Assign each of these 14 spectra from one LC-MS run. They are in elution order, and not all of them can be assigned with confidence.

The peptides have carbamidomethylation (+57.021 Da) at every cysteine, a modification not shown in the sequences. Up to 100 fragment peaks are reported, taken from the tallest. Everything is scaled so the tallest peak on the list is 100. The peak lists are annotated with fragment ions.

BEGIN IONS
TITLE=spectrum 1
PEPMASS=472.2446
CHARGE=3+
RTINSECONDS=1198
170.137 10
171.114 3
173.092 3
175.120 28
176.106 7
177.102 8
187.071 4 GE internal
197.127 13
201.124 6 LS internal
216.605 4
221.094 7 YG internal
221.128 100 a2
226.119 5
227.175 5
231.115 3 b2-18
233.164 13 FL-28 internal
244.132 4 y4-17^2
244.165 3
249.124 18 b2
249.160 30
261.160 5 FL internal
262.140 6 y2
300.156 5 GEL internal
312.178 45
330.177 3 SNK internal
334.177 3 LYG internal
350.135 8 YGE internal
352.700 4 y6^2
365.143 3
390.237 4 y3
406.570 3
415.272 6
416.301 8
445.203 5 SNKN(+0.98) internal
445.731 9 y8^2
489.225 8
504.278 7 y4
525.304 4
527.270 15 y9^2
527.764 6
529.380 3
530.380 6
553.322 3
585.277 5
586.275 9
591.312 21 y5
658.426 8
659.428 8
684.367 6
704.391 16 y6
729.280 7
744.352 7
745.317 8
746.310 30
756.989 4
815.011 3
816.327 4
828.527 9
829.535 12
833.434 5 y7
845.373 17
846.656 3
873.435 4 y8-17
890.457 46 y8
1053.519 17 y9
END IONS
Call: TFLYGELSNKN(+0.98)K
Conf.: probable, 95%
Protein match: A-kinase anchor protein 4 (AKAP4, A0A8U0MUB6)

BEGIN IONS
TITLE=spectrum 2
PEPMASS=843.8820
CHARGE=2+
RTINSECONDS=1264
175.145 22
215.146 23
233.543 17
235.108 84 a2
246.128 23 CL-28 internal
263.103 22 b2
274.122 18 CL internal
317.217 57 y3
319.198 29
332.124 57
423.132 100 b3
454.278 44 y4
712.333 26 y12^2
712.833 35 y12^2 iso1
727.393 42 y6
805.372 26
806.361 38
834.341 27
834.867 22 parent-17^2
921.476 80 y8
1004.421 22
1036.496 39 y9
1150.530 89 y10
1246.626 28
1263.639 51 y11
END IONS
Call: DFCLNDGHCLHGLK with an M+1 precursor
Conf.: secure, 99%

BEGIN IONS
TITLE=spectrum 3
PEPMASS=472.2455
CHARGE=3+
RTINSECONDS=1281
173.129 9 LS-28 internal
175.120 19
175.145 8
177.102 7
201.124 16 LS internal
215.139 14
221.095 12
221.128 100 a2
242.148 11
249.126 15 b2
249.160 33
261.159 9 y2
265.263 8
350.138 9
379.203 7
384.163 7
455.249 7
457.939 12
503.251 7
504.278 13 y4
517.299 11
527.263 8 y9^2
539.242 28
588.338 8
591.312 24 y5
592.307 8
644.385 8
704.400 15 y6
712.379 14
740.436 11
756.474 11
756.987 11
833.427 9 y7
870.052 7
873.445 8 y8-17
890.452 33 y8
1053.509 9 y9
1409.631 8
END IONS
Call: TFLYGELSN(+0.98)KNK
Conf.: favoured, 75%
Competing matches: TFLYGELSNKN(+0.98)K, outside chance, 25%
Same sequence; the site is what is uncertain.
Protein match: A-kinase anchor protein 4 (AKAP4, A0A8U0MUB6)

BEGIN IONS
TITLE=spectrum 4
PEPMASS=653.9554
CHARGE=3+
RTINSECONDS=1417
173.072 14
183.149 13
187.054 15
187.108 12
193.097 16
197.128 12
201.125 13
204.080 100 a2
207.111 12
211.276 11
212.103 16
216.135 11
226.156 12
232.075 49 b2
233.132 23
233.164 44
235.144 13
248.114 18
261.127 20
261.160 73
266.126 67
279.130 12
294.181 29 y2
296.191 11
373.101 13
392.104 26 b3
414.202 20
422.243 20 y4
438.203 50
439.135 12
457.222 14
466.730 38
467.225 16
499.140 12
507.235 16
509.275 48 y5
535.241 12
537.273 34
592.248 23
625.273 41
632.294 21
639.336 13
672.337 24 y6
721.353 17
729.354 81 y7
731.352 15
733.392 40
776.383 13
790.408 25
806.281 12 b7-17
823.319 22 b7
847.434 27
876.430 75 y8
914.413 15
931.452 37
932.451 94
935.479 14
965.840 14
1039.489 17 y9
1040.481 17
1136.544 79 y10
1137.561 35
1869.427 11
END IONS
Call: CACSSKEPYFGYSGAFK with an M+1 precursor
Conf.: secure, 99%
Protein match: Lactotransferrin (LTF, M3YUR9)

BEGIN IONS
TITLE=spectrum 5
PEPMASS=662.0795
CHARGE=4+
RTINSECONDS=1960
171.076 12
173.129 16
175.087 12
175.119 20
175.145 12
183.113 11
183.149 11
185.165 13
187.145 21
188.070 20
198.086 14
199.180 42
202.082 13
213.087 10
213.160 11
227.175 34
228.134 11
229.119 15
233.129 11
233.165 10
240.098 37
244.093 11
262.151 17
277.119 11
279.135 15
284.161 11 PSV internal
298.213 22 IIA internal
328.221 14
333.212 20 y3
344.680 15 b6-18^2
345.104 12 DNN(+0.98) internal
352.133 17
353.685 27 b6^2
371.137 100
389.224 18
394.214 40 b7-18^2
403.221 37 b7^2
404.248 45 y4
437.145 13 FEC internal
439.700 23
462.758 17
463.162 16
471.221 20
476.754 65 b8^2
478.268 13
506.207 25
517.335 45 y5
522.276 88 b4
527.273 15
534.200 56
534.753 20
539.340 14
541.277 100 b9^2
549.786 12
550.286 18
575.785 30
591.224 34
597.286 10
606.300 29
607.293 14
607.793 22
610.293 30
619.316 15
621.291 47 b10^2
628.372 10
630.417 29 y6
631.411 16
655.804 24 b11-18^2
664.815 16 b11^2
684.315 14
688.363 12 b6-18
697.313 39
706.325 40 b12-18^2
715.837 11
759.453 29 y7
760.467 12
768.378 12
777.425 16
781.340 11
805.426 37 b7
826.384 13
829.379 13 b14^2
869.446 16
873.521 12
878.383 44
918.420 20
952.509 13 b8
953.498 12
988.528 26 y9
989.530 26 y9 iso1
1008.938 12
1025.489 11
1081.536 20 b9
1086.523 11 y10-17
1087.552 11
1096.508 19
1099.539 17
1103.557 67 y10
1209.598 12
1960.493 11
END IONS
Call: REVHPSVFECSTLDNN(+0.98)EIIASVK
Conf.: uncertain, 60%
Competing matches: REVHPSVFECSTLDN(+0.98)NEIIASVK, outside chance, 25%
Protein match: Sperm acrosome membrane-associated protein 1 (SPACA1, A0A8U0N595)

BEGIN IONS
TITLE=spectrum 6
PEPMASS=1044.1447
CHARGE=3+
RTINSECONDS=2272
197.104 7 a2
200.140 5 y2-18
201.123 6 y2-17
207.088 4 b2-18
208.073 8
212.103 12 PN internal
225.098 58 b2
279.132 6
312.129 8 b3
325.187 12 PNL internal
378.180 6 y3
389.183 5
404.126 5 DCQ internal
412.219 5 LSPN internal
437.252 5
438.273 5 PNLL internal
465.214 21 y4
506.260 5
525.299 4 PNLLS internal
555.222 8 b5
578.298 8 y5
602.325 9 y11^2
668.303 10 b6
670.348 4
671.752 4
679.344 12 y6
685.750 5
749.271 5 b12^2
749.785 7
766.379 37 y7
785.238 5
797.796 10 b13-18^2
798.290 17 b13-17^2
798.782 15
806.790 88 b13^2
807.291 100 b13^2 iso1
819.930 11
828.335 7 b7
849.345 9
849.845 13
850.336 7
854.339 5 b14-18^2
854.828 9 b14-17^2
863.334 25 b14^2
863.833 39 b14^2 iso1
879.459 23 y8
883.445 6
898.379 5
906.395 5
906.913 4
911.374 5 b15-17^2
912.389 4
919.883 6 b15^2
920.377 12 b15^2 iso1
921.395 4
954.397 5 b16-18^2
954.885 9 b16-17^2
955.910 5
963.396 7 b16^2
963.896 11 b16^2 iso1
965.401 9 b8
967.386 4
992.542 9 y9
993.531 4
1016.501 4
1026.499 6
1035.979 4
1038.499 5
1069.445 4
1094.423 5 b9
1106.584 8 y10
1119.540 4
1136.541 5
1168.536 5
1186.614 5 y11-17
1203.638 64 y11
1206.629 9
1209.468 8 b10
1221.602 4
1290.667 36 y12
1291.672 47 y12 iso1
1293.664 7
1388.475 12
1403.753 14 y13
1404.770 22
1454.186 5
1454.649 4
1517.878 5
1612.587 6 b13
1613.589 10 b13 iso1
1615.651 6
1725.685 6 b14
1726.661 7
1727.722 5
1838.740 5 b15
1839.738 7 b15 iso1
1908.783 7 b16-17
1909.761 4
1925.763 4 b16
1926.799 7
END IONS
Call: SHSENICHEDCQDLLSPNLLSTISCAK with an M+2 precursor
Conf.: secure, 99%
Protein match: Lysozyme-like protein 6 isoform X1 (LYZL6, A0A8U0N8X7)

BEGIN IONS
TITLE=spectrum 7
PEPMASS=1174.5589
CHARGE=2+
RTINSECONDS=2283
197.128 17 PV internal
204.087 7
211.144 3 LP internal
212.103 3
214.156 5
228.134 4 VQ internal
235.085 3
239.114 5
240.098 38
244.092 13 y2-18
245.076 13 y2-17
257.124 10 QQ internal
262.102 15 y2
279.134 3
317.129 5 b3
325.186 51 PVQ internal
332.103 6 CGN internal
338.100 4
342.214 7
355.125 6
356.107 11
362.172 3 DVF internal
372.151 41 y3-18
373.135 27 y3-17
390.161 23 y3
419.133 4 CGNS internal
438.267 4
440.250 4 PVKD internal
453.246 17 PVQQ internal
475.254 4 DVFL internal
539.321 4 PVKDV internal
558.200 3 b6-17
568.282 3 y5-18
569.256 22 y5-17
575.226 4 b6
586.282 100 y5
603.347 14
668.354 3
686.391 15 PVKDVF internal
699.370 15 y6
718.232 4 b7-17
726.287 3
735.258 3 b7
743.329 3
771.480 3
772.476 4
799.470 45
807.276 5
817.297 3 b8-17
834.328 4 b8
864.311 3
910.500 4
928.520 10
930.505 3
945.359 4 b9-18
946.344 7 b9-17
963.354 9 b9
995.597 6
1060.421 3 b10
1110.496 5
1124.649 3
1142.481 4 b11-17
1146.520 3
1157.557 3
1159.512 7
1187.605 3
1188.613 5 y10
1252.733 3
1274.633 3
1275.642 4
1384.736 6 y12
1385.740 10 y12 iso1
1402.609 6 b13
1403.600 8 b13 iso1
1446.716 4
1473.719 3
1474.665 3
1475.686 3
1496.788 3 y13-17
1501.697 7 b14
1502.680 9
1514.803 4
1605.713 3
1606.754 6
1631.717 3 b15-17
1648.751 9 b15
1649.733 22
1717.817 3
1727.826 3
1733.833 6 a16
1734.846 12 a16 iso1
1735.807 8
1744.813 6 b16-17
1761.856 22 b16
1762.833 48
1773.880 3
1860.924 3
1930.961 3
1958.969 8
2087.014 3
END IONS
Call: GVCGNSCVEPVKDVFLPVQQD with an M+1 precursor
Conf.: secure, 99%

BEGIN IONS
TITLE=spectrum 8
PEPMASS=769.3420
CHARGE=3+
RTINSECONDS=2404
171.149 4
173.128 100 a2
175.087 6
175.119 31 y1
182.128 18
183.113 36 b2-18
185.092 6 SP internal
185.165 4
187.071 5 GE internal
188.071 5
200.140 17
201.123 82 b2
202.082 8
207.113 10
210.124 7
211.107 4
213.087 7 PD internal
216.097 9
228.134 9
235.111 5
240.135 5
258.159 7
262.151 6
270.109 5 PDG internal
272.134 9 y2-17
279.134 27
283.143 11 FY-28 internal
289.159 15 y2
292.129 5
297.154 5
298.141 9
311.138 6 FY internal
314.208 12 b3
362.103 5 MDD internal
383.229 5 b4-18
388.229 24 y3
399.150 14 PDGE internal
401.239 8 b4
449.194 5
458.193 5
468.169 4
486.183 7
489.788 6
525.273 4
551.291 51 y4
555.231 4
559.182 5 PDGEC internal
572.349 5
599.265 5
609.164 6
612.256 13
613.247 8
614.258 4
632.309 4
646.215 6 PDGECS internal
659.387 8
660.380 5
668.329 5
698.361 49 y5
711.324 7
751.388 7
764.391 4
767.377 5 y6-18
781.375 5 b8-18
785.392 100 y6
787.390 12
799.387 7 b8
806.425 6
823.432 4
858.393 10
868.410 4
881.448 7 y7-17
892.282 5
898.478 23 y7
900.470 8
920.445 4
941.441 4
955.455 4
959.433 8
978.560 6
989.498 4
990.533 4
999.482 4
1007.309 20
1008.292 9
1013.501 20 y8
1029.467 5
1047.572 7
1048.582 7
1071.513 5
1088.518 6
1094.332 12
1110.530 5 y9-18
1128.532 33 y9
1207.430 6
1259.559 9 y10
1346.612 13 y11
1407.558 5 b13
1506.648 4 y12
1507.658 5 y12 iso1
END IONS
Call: TVISPDGECSMDDLSFYVNR with an M+1 precursor
Conf.: secure, 99%
Protein match: A-kinase anchor protein 4 (AKAP4, A0A8U0MUB6)

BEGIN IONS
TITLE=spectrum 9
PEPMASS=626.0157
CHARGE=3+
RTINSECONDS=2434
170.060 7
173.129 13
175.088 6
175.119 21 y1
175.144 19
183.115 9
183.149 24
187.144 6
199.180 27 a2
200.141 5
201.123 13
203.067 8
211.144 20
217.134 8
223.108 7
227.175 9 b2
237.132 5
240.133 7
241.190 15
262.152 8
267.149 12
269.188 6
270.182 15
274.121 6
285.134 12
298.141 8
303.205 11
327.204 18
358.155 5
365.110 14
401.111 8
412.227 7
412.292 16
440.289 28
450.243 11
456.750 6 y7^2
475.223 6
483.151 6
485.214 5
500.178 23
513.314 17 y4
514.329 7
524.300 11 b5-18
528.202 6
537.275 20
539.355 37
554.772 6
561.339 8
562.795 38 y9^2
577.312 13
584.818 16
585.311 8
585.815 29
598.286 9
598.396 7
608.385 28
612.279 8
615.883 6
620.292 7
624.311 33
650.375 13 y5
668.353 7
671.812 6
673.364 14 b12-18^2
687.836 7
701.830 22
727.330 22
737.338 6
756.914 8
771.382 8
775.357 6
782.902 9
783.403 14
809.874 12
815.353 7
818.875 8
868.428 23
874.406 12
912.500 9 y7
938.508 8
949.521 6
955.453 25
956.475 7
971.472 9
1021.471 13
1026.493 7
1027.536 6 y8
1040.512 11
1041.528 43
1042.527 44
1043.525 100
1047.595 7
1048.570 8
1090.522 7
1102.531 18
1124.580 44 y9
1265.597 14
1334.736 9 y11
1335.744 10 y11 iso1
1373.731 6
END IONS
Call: LLN(+0.98)SLPLPDYVHPQLR
Conf.: probable, 90%

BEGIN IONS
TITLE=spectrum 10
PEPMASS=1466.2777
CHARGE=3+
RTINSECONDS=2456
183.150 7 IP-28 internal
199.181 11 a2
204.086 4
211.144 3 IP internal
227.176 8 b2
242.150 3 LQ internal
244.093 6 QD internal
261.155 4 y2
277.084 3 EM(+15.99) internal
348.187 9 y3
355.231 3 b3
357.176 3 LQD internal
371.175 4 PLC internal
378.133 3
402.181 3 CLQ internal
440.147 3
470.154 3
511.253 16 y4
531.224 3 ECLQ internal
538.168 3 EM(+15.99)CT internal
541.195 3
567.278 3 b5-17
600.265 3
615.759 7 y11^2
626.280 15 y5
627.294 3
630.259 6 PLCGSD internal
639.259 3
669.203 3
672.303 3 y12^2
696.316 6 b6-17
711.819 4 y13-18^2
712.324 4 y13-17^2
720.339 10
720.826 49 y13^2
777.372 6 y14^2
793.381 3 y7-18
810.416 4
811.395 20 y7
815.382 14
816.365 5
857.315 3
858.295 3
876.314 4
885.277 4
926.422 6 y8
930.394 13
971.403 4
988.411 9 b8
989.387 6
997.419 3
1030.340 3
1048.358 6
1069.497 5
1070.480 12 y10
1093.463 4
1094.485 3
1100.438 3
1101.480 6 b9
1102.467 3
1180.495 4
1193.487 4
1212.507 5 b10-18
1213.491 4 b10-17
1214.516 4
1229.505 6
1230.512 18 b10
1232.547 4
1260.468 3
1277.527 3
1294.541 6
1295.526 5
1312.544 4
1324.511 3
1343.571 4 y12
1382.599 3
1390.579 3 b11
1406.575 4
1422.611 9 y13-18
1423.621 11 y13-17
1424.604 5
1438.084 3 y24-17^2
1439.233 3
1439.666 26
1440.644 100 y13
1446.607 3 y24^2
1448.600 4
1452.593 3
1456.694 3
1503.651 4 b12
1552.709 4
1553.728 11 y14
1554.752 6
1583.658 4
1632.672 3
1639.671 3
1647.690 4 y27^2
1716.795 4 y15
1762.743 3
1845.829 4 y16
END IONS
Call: ILQDNECDIECLQYSEM(+15.99)CTMEYIPLCGSDGKN(+0.98)YSNK with an M+2 precursor
Conf.: probable, 90%

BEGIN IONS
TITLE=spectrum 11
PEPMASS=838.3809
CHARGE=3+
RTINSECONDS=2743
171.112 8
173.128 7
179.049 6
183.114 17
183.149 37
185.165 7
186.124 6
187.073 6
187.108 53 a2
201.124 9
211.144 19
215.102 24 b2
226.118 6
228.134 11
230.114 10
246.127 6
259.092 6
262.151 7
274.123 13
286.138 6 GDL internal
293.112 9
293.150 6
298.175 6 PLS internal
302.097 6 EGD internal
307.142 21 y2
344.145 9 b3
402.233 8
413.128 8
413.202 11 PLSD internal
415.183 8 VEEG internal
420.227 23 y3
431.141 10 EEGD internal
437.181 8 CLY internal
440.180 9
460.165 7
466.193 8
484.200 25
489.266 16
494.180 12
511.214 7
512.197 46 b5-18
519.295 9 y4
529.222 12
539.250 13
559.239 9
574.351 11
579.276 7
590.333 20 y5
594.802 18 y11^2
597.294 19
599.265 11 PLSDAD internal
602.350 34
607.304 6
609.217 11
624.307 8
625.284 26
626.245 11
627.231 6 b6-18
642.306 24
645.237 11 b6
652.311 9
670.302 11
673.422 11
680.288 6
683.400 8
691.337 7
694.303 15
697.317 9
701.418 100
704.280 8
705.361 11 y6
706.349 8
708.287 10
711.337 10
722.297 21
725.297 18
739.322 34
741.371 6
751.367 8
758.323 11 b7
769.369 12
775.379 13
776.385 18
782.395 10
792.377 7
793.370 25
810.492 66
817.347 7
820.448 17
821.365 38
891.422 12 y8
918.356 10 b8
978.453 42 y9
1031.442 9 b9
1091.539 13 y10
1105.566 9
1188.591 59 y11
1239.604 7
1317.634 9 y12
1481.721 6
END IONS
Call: DVEEGDLCLYEPLSDADAVLCK with an M+2 precursor
Conf.: secure, 99%
Protein match: Phosphatidylethanolamine-binding protein 4 (PEBP4, A0A8U0T018)

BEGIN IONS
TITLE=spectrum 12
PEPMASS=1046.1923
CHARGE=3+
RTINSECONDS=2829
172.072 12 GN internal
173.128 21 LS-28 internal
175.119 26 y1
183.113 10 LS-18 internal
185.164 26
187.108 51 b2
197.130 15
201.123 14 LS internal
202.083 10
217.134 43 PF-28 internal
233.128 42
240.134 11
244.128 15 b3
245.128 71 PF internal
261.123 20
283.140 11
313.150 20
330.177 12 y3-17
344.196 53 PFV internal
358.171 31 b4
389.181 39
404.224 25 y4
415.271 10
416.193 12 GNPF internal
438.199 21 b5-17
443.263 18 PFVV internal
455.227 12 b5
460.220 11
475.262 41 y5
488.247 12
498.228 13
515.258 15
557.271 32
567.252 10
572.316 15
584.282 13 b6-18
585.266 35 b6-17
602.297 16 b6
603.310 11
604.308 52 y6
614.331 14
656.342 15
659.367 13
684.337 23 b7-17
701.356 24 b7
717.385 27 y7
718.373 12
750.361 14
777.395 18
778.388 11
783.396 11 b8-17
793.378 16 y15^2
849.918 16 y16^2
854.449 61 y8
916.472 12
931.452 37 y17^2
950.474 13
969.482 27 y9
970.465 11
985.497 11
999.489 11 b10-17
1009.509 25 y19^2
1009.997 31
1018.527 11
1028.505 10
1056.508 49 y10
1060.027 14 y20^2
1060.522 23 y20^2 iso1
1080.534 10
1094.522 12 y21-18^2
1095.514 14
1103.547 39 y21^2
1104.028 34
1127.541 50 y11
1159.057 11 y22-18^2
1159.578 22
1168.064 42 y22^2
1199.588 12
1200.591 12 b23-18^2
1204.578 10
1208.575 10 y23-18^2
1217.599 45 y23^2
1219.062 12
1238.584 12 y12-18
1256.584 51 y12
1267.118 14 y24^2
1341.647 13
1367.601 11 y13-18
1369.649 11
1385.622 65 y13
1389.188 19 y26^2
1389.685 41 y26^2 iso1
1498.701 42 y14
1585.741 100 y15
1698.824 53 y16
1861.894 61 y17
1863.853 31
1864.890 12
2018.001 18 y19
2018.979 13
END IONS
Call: SVGNPFVVESTGVYLSLEEASDHIEAGATR with an M+2 precursor
Conf.: probable, 90%
Protein match: Glyceraldehyde-3-phosphate dehydrogenase, testis-specific (GAPDHS, M3Y5V4)

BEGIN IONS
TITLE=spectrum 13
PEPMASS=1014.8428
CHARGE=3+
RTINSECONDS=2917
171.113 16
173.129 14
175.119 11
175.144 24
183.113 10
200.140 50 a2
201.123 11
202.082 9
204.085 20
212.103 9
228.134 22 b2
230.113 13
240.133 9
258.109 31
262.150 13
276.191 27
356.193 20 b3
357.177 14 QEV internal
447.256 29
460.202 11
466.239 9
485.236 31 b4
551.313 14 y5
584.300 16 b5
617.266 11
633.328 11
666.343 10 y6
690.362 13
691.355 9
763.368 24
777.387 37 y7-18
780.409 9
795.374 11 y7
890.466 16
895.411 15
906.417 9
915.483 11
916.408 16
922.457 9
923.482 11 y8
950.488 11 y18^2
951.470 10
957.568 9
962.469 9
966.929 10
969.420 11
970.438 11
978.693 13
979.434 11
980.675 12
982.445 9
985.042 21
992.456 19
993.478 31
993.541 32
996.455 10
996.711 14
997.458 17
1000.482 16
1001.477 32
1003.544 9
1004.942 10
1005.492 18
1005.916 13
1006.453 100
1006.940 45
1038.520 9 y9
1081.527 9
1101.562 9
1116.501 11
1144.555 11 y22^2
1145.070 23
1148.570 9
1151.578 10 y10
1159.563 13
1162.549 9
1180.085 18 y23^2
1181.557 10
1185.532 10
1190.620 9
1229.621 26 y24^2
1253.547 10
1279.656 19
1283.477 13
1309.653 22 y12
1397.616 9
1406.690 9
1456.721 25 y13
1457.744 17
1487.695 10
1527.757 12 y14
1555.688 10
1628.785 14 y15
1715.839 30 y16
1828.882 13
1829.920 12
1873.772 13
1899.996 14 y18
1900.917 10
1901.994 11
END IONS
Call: NIQEVVASSDVALSTAFSALDKEDTGFVK with an M+1 precursor
Conf.: secure, 99%
Protein match: EF-hand calcium-binding domain-containing protein 6 (EFCAB6, A0A8U0SB24)

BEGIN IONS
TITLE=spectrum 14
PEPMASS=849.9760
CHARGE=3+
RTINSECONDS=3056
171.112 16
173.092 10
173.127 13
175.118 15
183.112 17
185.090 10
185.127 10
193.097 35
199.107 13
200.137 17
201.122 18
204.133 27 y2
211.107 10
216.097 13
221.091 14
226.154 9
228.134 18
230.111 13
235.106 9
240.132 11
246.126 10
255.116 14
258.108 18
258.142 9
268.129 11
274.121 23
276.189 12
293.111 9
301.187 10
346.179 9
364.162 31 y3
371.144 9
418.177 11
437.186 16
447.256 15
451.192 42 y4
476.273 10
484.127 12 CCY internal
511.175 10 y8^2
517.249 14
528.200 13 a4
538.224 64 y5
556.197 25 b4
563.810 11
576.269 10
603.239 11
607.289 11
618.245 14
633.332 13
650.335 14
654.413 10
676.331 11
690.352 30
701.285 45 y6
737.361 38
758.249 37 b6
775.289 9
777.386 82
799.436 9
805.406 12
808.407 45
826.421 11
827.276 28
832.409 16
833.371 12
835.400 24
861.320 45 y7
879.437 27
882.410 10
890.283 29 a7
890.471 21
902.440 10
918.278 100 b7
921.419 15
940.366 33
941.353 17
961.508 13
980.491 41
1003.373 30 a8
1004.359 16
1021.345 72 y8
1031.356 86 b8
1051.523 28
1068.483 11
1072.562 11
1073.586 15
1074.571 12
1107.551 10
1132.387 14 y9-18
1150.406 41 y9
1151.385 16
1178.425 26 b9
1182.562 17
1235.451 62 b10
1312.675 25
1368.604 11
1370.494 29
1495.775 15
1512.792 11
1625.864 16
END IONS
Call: CQ(-17.03)FHSDCIFGYECCYSSCGK
Conf.: favoured, 70%

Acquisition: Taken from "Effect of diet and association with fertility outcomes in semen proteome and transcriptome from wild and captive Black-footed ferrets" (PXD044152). Sample species: Mustela nigripes. Experimental condition: material: semen (pooled by diet group); method: C18 nanoLC 60 min, Orbitrap Exploris 480, data-dependent acquisition. The digestion used trypsin.